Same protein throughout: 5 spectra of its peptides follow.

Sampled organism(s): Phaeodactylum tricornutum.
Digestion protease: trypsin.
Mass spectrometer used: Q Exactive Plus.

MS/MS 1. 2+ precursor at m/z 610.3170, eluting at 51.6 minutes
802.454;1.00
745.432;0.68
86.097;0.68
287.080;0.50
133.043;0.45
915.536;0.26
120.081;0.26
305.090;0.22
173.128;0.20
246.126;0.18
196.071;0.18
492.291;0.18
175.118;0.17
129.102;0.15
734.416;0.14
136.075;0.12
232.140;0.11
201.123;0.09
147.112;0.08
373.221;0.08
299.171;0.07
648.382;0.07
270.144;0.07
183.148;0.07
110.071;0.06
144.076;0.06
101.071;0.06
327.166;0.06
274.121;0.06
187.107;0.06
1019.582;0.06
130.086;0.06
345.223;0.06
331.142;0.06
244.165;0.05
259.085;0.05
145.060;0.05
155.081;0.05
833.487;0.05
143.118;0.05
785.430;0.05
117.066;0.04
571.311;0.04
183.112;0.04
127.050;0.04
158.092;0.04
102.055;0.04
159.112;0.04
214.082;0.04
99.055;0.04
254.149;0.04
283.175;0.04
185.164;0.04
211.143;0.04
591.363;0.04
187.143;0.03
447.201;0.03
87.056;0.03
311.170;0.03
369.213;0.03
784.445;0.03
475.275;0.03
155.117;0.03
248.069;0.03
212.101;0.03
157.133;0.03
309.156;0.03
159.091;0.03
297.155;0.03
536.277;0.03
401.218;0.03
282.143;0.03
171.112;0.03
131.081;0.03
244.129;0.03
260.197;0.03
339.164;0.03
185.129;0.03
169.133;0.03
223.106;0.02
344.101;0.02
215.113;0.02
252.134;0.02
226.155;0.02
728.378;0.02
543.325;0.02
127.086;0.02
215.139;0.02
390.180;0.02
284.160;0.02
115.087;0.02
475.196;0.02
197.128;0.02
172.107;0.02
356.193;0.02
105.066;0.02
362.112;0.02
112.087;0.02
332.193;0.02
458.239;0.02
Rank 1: GSC(+57.02)LGPGVFLGR
Estimated confidence: 99%
Assignments: y8 at 802.454, y7 at 745.432, imm L/I at 86.097, b3-H2O at 287.080, imm C(cam) at 133.043, y9 at 915.536, imm F at 120.081, b3 at 305.090, int(C(+57.02)L-CO) at 246.126, y4 at 492.291, y1 at 175.118, y2 at 232.140, y7++ at 373.221, y6 at 648.382, int(C(+57.02)L) at 274.121, y3 at 345.223, int(C(+57.02)LG) at 331.142, b2 at 145.060, int(GP) at 155.081, int(LG-CO) at 143.118, y8-NH3 at 785.430, a2 at 117.066, b2-H2O at 127.050, y1-NH3 at 158.092, int(PGV) at 254.149, y5 at 591.363, a5 at 447.201, int(GPGV) at 311.170, int(SC(+57.02)) at 248.069, int(GPG) at 212.101, int(PGVF) at 401.218, int(LG) at 171.112, y2-NH3 at 215.113, int(GP-CO) at 127.086, b5 at 475.196, imm R-NH3 at 112.087

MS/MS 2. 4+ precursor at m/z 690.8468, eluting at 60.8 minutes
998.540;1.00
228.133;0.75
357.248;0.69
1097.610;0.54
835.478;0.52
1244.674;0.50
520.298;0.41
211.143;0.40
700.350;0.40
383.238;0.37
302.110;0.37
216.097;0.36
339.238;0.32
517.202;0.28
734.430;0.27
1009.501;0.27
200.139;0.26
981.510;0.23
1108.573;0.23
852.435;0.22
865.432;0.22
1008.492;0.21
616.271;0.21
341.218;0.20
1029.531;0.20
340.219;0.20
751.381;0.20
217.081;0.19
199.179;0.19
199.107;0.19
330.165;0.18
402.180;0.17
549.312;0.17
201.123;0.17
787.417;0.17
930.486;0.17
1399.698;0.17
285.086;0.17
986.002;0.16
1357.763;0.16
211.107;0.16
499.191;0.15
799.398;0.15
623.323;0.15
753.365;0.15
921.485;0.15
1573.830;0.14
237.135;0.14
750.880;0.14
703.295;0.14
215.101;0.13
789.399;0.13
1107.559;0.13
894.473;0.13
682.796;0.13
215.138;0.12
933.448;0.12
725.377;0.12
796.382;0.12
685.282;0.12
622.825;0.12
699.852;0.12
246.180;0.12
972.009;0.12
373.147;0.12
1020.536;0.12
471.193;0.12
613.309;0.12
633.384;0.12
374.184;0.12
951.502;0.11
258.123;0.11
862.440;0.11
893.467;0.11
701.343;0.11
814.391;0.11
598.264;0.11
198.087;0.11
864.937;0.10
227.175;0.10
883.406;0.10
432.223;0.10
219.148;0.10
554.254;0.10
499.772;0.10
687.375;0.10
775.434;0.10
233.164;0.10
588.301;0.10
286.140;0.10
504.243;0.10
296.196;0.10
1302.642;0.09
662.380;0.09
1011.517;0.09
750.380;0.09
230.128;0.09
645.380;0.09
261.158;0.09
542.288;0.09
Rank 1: SGAWDVSPTGGTASELFVYTTLHHVK
Estimated confidence: 99%
Assignments: y8 at 998.540, y9 at 1097.610, y7 at 835.478, y10 at 1244.674, y4 at 520.298, y3 at 383.238, b3 at 216.097, b5 at 517.202, y6 at 734.430, y8-NH3 at 981.510, b6 at 616.271, y19++ at 1029.531, int(SEL) at 330.165, b4 at 402.180, y9++ at 549.312, y13++ at 787.417, y17++ at 930.486, y11 at 1357.763, b5-H2O at 499.191, y17-H2O++ at 921.485, y13 at 1573.830, b7 at 703.295, b7-H2O at 685.282, y2 at 246.180, y18-H2O++ at 972.009, int(AWD) at 373.147, y19-H2O++ at 1020.536, y5 at 633.384, a4 at 374.184, y16-NH3++ at 893.467, b6-H2O at 598.264, b3-H2O at 198.087, y15-NH3++ at 864.937, b9-H2O at 883.406, y8++ at 499.772, int(SPT) at 286.140

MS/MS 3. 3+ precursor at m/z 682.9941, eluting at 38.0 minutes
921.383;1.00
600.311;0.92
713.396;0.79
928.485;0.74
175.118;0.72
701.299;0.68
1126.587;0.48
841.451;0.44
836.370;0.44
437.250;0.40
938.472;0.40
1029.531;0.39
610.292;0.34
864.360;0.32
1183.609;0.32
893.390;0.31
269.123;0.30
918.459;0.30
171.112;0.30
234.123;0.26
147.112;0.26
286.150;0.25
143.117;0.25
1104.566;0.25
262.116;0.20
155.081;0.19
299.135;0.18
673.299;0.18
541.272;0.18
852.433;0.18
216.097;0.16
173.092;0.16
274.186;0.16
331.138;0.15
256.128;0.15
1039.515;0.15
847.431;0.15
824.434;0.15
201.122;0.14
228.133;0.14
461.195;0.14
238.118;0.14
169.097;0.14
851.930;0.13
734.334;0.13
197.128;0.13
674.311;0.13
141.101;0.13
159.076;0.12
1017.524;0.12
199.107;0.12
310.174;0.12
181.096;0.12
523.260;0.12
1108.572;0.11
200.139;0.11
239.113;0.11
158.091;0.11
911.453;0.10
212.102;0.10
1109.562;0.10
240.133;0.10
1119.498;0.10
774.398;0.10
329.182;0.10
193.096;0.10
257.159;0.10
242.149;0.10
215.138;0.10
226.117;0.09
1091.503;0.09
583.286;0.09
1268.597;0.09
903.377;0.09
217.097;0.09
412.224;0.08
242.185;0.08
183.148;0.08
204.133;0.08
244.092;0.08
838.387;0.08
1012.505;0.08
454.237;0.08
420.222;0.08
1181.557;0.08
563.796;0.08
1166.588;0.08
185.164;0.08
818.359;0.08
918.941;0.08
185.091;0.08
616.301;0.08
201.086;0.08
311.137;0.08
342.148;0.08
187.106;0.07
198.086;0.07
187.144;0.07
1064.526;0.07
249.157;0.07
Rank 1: ERPASC(+57.02)YGPTSQLYYVR
Estimated confidence: 99%
Assignments: b8 at 921.383, y4 at 600.311, y5 at 713.396, y7 at 928.485, y1 at 175.118, b6 at 701.299, y9 at 1126.587, y6 at 841.451, a7 at 836.370, y3 at 437.250, y8 at 1029.531, b7 at 864.360, y10 at 1183.609, a8 at 893.390, b2-NH3 at 269.123, int(PT-CO) at 171.112, b2 at 286.150, int(GP) at 155.081, b5 at 541.272, int(SQ) at 216.097, y2 at 274.186, int(PAS) at 256.128, y6-NH3 at 824.434, b8++ at 461.195, int(PAS-H2O) at 238.118, int(PA) at 169.097, int(PA-CO) at 141.101, int(AS) at 159.076, int(PT) at 199.107, int(PT-H2O) at 181.096, b5-H2O at 523.260, y9-H2O at 1108.572, y1-NH3 at 158.091, y7-NH3 at 911.453, y9-NH3 at 1109.562, int(SQL) at 329.182, y2-NH3 at 257.159, int(QL) at 242.149, y4-NH3 at 583.286, b8-H2O at 903.377, y8-NH3 at 1012.505, b4 at 454.237, y3-NH3 at 420.222, y9++ at 563.796, y10-NH3 at 1166.588, b6-H2O++ at 342.148, int(SQ-H2O) at 198.086

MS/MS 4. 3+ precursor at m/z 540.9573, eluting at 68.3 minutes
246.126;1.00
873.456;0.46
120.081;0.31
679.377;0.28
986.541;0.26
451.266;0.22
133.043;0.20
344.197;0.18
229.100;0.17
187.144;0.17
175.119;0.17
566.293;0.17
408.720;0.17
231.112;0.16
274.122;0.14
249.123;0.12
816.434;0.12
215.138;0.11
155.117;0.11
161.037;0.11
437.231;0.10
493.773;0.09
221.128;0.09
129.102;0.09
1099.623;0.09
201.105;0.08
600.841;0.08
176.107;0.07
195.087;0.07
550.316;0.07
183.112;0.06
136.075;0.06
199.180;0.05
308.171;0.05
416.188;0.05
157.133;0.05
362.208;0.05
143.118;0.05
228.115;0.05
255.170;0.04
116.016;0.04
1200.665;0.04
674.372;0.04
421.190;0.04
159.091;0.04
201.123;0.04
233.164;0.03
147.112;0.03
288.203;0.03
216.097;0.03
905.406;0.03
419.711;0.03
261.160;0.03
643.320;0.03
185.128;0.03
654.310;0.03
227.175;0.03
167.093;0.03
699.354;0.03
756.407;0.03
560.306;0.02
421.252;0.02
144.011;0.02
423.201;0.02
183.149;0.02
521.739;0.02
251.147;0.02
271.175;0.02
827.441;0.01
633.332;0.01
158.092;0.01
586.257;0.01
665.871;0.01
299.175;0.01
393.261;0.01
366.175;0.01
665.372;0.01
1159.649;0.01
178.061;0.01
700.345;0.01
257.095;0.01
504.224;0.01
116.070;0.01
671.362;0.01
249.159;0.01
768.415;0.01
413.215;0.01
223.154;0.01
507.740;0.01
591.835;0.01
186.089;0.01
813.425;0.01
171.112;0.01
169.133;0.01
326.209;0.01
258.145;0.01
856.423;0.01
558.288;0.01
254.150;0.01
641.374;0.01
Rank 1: C(+57.02)LFTLLGHLDYIR
Estimated confidence: 99%
Assignments: a2 at 246.126, y7 at 873.456, imm F at 120.081, y5 at 679.377, y8 at 986.541, y3 at 451.266, a1 at 133.043, int(LFT-H2O) at 344.197, int(TL-CO) at 187.144, y1 at 175.119, y4 at 566.293, y6++ at 408.720, int(FT-H2O) at 231.112, b2 at 274.122, int(FT) at 249.123, y6 at 816.434, int(TL) at 215.138, y7++ at 437.231, y8++ at 493.773, int(FT-CO) at 221.128, y9 at 1099.623, y10++ at 600.841, int(GH) at 195.087, y9++ at 550.316, imm Y at 136.075, int(LL-CO) at 199.180, int(LGH) at 308.171, int(LFT) at 362.208, int(LG-CO) at 143.118, y10 at 1200.665, y11++ at 674.372, b3 at 421.190, int(LF-CO) at 233.164, y2 at 288.203, int(LF) at 261.160, int(LL) at 227.175, int(GH-CO) at 167.093, int(LLGH) at 421.252, int(GHLD) at 423.201, y2-NH3 at 271.175, y1-NH3 at 158.092, y11-H2O++ 13C at 665.871, int(HLD) at 366.175, y11-H2O++ at 665.372, b4-H2O at 504.224, y10-H2O++ at 591.835, int(LG) at 171.112, y7-NH3 at 856.423

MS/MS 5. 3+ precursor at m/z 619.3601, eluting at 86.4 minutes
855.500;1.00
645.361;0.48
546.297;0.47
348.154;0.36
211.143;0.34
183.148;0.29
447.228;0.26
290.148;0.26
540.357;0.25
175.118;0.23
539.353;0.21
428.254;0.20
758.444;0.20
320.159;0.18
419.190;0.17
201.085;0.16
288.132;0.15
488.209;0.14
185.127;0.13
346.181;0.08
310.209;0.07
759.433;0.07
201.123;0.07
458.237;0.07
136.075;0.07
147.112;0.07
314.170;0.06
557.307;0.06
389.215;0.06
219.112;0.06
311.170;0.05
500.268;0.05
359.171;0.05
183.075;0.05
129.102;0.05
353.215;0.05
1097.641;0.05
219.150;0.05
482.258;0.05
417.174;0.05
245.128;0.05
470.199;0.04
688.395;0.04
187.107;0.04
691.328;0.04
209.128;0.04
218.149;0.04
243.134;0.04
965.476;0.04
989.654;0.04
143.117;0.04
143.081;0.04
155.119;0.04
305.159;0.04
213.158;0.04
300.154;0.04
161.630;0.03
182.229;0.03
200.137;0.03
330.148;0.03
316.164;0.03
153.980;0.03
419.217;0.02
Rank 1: AAFVSVLAEIPLVVTGNR
Estimated confidence: 99%
Assignments: y8 at 855.500, y6 at 645.361, y5 at 546.297, int(IP) at 211.143, int(IP-CO) at 183.148, y4 at 447.228, b3 at 290.148, y1 at 175.118, y8++ at 428.254, y7 at 758.444, int(AE) at 201.085, int(LA) at 185.127, y3 at 346.181, int(PLV) at 310.209, b8 at 759.433, int(VT) at 201.123, b5-H2O at 458.237, int(LAE) at 314.170, b6-H2O at 557.307, b4 at 389.215, int(AF) at 219.112, int(AE-H2O) at 183.075, b7 at 688.395, int(VS) at 187.107, int(EI) at 243.134, b2 at 143.081, int(VL) at 213.158

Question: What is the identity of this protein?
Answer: Coatomer subunit alpha (PHATRDRAFT_21929, B7G4Z7).

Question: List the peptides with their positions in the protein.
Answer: CLFTLLGHLDYIR (85-97), ERPASCYGPTSQLYYVR (331-347), GSCLGPGVFLGR (432-443), SGAWDVSPTGGTASELFVYTTLHHVK (555-580), AAFVSVLAEIPLVVTGNR (1076-1093).

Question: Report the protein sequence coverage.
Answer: Coverage: 86 of 1270 residues, 7%.